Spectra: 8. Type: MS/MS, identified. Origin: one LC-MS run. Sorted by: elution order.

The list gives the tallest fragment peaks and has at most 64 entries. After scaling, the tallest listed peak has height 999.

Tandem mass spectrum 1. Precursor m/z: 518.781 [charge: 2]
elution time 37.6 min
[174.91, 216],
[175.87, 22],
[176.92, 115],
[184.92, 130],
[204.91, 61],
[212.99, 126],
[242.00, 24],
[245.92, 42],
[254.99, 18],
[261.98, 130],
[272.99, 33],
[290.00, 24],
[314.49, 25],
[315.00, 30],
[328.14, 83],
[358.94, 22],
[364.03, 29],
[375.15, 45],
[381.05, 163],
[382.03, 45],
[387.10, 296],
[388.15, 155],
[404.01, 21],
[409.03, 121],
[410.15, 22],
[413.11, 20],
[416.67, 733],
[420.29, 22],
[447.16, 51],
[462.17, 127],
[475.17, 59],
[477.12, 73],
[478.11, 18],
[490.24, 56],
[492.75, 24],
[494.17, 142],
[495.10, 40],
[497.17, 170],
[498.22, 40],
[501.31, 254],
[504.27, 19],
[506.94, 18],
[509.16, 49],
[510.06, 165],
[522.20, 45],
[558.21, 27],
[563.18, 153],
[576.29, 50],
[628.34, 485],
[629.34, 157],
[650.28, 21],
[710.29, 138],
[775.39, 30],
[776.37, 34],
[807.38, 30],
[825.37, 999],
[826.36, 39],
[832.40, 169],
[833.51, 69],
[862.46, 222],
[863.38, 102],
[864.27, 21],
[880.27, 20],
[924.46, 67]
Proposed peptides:
1) GFGFIKPDR (prob. 0.99)
Mods: none; Monoisotopic mass: 1035.5502 Da
Matched peaks:
y7++ 416.67
y5+ 628.34
y3+ 387.10
b8+ 862.46
y1+ 174.91
y4-H2O+ 497.17
y7+ 832.40
y5+ M+1 629.34
a5+ 494.17
b3+ 261.98
b4+ 409.03
a2+ 176.92
b8+ M+1 863.38
y7+ M+1 833.51
b2+ 204.91
y8++ 490.24
b5+ 522.20
y2-NH3+ 272.99
y6+ 775.39
y2+ 290.00
b4+ M+1 410.15
b6+ 650.28
b5-H2O+ 504.27

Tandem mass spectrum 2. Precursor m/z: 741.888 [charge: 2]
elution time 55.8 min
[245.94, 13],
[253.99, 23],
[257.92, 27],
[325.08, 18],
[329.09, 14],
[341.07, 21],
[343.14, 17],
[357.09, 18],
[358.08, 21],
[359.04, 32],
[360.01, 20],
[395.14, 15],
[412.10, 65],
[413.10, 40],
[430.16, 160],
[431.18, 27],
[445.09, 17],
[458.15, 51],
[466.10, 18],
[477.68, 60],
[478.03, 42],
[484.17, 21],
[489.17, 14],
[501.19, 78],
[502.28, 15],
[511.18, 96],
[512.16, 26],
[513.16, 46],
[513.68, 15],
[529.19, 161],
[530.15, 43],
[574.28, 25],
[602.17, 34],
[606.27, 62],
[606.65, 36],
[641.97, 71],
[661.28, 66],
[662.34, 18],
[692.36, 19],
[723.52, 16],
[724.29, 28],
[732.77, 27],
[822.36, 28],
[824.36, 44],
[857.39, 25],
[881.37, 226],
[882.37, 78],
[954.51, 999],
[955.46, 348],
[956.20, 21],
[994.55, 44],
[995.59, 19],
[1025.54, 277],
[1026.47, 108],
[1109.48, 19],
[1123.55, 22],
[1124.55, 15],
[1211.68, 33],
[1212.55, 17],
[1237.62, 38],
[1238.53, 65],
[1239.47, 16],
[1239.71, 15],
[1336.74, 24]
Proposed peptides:
1) VTAWAPNPSEAIAR (prob. 0.99)
Mods: none; Monoisotopic mass: 1481.7627 Da
Matched peaks:
y9+ 954.51
y9+ M+1 955.46
y10+ 1025.54
b5+ 529.19
y4+ or a4+ 430.16
y10+ M+1 1026.47
b5-H2O+ 511.18
a5+ 501.19
y12++ 641.97
y11++ 606.27
y9++ 477.68
b4+ 458.15
y10++ 513.16
b5+ M+1 530.15
b12+ 1237.62
y11+ 1211.68
b5-H2O+ M+1 512.16
y8+ 857.39
b3-H2O+ 253.99
y11+ M+1 1212.55

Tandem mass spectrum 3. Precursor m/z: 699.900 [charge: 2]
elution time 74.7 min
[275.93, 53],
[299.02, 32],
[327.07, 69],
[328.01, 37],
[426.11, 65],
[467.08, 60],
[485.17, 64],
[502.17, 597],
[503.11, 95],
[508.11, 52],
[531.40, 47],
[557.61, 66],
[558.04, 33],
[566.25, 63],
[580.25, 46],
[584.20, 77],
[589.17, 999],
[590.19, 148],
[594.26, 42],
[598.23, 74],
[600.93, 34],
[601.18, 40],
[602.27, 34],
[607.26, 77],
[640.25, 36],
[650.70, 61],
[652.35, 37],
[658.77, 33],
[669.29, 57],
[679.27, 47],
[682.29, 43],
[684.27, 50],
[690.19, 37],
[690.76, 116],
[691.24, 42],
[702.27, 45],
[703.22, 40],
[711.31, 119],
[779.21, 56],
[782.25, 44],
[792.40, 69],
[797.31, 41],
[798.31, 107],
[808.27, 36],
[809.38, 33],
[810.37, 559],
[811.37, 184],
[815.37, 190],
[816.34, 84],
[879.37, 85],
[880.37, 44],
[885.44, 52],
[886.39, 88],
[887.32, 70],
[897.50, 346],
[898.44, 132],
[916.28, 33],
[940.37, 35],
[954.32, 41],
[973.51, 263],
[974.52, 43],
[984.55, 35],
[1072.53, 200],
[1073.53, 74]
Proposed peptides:
1) AVGVVSALLSPETR (prob. 0.99)
Mods: none; Monoisotopic mass: 1397.7878 Da
Matched peaks:
y5+ 589.17
y4+ 502.17
b9+ 810.37
b10+ 897.50
y9+ 973.51
y10+ 1072.53
y7+ 815.37
b9+ M+1 811.37
y5+ M+1 590.19
b10+ M+1 898.44
prec-H2O++ 690.76
y7-NH3+ 798.31
y4+ M+1 503.11
y8+ 886.39
b10-H2O+ 879.37
y7+ M+1 816.34
b7+ 584.20
y10+ M+1 1073.53
b4+ 327.07
b9-H2O+ 792.40
b5+ 426.11
b7-H2O+ 566.25
a8+ 669.29
y6-H2O+ 684.27
b8-H2O+ 679.27
y6+ 702.27
b10-H2O+ M+1 880.37
y9+ M+1 974.52
y7-H2O+ 797.31

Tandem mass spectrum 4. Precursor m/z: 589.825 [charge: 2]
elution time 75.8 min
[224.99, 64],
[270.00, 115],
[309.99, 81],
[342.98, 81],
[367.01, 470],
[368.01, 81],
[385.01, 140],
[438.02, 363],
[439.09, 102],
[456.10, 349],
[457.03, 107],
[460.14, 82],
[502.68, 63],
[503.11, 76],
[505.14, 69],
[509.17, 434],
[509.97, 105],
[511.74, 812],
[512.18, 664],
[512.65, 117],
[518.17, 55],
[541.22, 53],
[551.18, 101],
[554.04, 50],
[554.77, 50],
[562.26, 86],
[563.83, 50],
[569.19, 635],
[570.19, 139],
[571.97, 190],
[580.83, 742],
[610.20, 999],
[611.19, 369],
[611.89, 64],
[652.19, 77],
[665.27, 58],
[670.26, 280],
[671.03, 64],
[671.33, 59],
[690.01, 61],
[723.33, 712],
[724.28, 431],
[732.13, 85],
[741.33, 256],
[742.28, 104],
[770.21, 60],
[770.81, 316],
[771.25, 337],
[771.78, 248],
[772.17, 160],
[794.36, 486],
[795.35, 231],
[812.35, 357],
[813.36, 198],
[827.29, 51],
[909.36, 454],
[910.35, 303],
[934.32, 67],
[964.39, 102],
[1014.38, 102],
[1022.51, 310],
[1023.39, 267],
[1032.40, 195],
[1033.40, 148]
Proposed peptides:
1) GVLDALTAAGYK (prob. 0.99)
Mods: none; Monoisotopic mass: 1177.6343 Da
Matched peaks:
y6+ 610.20
y10++ 511.74
prec-H2O++ 580.83
y7+ 723.33
b6+ 569.19
y8+ 794.36
y3+ 367.01
y9+ 909.36
y5+ 509.17
y7+ M+1 724.28
y6+ M+1 611.19
y4+ 438.02
b9+ 812.35
b5+ 456.10
y10+ 1022.51
y9+ M+1 910.35
b7+ 670.26
b8+ 741.33
y8+ M+1 795.35
b9+ M+1 813.36
b11+ 1032.40
b11+ M+1 1033.40
b4+ 385.01
b6+ M+1 570.19
b3+ 270.00
b5+ M+1 457.03
y5+ M+1 509.97
b8+ M+1 742.28
y4+ M+1 439.09
b11-H2O+ 1014.38
b6-H2O+ 551.18
y2+ 309.99
y3+ M+1 368.01
b7-H2O+ 652.19
y10-H2O++ 502.68
a6+ 541.22

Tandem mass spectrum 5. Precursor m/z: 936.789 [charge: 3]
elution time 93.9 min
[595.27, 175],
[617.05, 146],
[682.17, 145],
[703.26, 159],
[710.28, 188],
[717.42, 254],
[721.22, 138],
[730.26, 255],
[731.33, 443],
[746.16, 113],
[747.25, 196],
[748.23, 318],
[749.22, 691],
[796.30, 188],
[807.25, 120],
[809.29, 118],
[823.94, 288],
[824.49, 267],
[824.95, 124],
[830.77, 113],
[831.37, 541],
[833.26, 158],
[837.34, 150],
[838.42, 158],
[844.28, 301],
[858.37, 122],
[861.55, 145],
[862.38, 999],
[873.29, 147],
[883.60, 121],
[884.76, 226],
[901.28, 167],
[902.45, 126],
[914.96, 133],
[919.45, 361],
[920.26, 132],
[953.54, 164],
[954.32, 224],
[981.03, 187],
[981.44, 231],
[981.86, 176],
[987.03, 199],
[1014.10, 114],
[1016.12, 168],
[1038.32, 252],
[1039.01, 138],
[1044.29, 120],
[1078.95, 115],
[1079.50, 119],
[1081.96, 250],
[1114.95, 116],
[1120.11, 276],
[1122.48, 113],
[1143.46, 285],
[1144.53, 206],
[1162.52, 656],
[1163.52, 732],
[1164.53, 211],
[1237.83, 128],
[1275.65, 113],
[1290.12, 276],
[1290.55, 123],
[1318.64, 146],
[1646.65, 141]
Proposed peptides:
1) TNNLQYNPVVFENLPEVNAAYDAGR (prob. 0.90)
Mods: none; Monoisotopic mass: 2807.3515 Da
Matched peaks:
y11+ 1162.52
b7-NH3+ 831.37
y9-NH3+ 919.45
b14++ 823.94
b10+ 1143.46
b6-NH3+ 717.42
y19++ 1038.32
y18++ 981.44
b10+ M+1 1144.53
b12++ 710.28
y15++ 833.26
y8+ 837.34
b14+ 1646.65
y9-NH3+ M+1 920.26
b11+ 1290.55
b19++ 1079.50
b20++ 1114.95
y12+ 1275.65

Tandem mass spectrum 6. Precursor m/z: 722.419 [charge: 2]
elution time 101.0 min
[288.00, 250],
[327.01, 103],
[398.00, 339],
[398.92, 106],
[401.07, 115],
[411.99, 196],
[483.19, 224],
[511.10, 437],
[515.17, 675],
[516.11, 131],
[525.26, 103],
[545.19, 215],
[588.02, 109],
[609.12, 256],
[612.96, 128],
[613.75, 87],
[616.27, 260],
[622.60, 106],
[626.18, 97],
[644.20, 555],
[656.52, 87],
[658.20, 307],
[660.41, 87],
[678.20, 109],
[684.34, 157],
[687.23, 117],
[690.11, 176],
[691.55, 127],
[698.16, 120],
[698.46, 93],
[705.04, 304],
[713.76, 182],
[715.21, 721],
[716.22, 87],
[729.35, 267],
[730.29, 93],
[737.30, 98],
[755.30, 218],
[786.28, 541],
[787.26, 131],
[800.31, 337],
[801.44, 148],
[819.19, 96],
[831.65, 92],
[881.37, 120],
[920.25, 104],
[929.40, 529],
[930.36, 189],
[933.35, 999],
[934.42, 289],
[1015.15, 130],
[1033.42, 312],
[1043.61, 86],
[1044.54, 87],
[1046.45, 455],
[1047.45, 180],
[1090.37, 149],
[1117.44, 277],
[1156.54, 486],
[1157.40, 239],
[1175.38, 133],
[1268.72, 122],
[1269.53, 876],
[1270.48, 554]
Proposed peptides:
1) AAALAIFAAENILR (prob. 0.99)
Mods: none; Monoisotopic mass: 1442.8245 Da
Matched peaks:
y8+ 933.35
b13+ 1269.53
y6+ 715.21
y4+ 515.17
y5+ 644.20
b13+ M+1 1270.48
y7+ 786.28
b10+ 929.40
b12+ 1156.54
y9+ 1046.45
b6+ 511.10
b5+ 398.00
b9+ 800.31
b7+ 658.20
y8+ M+1 934.42
y10+ 1117.44
b8+ 729.35
y2+ 288.00
b12+ M+1 1157.40
a6+ 483.19
b10+ M+1 930.36
y9+ M+1 1047.45
b9+ M+1 801.44
y4+ M+1 516.11
y7+ M+1 787.26
y3+ 401.07
b5+ M+1 398.92
b4+ 327.01
y5-H2O+ 626.18
b8+ M+1 730.29
y6+ M+1 716.22

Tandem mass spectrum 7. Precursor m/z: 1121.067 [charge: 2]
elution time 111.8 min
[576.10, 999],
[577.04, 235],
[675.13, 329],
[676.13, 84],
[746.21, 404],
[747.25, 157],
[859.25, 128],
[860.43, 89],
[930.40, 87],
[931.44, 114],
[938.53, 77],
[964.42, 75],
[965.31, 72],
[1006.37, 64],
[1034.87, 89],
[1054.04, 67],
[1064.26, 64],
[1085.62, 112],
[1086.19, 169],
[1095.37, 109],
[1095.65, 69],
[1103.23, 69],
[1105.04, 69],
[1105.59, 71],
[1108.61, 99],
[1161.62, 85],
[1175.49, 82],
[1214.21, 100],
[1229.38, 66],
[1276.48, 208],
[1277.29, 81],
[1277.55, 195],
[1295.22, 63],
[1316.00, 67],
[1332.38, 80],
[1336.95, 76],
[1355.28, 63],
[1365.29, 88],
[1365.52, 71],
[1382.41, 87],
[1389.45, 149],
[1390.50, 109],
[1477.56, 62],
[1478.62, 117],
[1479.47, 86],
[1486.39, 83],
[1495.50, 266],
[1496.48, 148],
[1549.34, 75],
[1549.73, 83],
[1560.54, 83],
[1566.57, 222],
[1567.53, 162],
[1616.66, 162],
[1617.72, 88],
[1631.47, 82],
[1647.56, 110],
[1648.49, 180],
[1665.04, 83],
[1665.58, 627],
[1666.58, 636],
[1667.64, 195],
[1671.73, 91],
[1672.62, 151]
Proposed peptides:
1) YTNFVNLLDC[Carbamidomethyl]AAIAVPAGFGK (prob. 0.90)
Mods: carbamidomethylation on C10; Monoisotopic mass: 2240.1300 Da
Matched peaks:
y6+ 576.10
b15+ M+1 1666.58
b15+ 1665.58
y8+ 746.21
y7+ 675.13
b13+ 1495.50
y6+ M+1 577.04
b14+ 1566.57
y13+ 1276.48
b14+ M+1 1567.53
y16+ 1616.66
y8+ M+1 747.25
y14+ 1389.45
b13+ M+1 1496.48
y9+ 859.25
b15-H2O+ 1647.56
y14+ M+1 1390.50
y9+ M+1 860.43
y16+ M+1 1617.72
b12+ 1382.41
y10+ 930.40
y7+ M+1 676.13
y13+ M+1 1277.29
b8+ 965.31
b12-NH3+ 1365.52
b13-H2O+ 1477.56

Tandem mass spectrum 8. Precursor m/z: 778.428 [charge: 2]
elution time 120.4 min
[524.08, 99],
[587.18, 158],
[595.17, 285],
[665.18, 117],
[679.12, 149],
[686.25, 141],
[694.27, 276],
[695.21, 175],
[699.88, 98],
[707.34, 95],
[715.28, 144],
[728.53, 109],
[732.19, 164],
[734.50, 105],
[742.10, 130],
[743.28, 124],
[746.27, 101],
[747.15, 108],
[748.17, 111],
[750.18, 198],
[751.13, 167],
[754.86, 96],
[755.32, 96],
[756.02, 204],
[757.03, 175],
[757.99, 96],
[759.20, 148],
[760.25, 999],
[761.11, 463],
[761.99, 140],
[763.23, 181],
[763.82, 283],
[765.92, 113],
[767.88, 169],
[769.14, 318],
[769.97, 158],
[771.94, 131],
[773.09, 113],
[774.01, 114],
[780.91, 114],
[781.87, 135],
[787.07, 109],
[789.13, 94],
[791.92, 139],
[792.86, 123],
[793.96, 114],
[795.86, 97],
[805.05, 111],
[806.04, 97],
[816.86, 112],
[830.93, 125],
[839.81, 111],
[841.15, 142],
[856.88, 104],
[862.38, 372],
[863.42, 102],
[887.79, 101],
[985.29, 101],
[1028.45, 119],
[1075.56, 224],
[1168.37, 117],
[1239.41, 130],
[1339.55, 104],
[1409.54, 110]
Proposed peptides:
1) [Gln->pyro-Glu]-QAIIDAVFQGAAAVAK (prob. 0.99)
Mods: cyclisation to pyroglutamate on the N-terminus; Monoisotopic mass: 1554.8406 Da
Matched peaks:
y9+ 862.38
prec-H2O++ 769.14
b6+ 595.17
b7+ 694.27
y7+ 587.18
y8+ 715.28
b15+ 1409.54
y9+ M+1 863.42
b5+ 524.08

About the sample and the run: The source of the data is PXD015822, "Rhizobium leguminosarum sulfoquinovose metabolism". Sample source (organism): Rhizobium cf. leguminosarum. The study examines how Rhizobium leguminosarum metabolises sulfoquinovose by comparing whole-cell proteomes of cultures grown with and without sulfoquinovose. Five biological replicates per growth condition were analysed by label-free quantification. Sample conditions: material: whole cell lysate; treatment: sulfoquinovose. Proteins were cut into peptides with trypsin. Mass spectrometer: LTQ Orbitrap Elite. Fragmentation method: CID. The fragment scans are low resolution (about ±0.5 m/z).